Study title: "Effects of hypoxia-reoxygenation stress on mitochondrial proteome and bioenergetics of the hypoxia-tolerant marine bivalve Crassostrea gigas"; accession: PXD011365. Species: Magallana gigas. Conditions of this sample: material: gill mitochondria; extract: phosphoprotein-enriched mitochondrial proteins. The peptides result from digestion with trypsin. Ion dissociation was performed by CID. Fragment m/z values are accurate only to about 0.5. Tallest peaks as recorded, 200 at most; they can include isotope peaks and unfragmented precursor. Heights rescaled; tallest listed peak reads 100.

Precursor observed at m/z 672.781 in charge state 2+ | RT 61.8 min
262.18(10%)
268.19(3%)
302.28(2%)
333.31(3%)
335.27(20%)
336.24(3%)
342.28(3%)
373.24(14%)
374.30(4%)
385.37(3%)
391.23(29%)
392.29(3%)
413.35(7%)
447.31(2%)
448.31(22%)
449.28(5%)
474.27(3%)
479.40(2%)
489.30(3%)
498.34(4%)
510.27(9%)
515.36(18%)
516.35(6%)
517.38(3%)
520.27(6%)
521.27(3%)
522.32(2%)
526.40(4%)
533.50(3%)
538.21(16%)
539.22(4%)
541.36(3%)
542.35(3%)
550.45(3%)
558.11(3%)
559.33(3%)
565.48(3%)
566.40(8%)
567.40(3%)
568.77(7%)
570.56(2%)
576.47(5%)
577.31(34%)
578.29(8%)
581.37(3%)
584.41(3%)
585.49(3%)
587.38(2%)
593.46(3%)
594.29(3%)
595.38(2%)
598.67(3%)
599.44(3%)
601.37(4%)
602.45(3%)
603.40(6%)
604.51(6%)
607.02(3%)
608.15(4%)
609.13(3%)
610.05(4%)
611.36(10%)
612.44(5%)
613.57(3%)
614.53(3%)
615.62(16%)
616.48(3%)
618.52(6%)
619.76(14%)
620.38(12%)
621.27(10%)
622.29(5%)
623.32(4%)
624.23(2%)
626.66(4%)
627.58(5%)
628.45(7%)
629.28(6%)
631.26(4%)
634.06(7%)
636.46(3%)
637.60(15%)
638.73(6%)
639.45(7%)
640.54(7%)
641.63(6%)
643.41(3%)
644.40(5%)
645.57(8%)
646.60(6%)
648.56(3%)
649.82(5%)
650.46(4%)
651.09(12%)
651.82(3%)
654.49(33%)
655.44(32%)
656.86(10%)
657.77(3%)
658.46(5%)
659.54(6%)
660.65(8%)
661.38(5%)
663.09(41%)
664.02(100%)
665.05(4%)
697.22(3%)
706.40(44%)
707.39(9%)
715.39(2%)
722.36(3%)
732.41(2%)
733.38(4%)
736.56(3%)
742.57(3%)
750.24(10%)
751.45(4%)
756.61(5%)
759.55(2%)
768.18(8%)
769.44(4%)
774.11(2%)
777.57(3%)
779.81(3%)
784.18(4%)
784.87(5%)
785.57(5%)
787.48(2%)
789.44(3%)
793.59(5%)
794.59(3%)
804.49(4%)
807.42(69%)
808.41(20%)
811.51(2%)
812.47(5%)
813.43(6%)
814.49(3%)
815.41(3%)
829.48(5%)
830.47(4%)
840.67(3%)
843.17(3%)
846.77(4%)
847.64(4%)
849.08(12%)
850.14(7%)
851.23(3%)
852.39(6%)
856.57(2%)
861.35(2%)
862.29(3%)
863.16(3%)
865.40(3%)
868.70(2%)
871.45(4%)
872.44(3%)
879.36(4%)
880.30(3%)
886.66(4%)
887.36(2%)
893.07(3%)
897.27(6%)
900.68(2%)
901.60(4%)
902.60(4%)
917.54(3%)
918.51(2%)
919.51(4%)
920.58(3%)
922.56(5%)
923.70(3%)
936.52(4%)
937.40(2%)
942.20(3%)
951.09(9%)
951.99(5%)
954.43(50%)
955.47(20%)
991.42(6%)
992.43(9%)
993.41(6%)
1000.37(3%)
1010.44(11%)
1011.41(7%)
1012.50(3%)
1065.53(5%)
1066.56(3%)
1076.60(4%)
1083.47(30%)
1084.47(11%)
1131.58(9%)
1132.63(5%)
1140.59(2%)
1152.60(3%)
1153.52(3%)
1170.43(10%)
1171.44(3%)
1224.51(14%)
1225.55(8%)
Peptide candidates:
  C[Propionamide]SEFTEEIC[Carbamidomethyl]R [75%]
Assignments:
* 262.18 = b(2)
* 335.27 = y(2)
* 373.24 = b(3)-18
* 374.30 = b(3)-18 isotope
* 391.23 = b(3)
* 392.29 = b(3) isotope
* 448.31 = y(3)
* 449.28 = y(3) isotope
* 510.27 = a(4)
* 520.27 = b(4)-18
* 538.21 = b(4)
* 539.22 = b(4) isotope
* 577.31 = y(4)
* 578.29 = y(4) isotope
* 664.02 = precursor-18^2+
* 706.40 = y(5)
* 707.39 = y(5) isotope
* 750.24 = b(6)-18
* 789.44 = y(6)-18
* 807.42 = y(6)
* 808.41 = y(6) isotope
* 879.36 = b(7)-18
* 936.52 = y(7)-18
* 954.43 = y(7)
* 955.47 = y(7) isotope
* 992.43 = b(8)-18
* 993.41 = b(8)-18 isotope
* 1010.44 = b(8)
* 1011.41 = b(8) isotope
* 1065.53 = y(8)-18
* 1083.47 = y(8)
* 1084.47 = y(8) isotope
* 1170.43 = b(9) or y(9)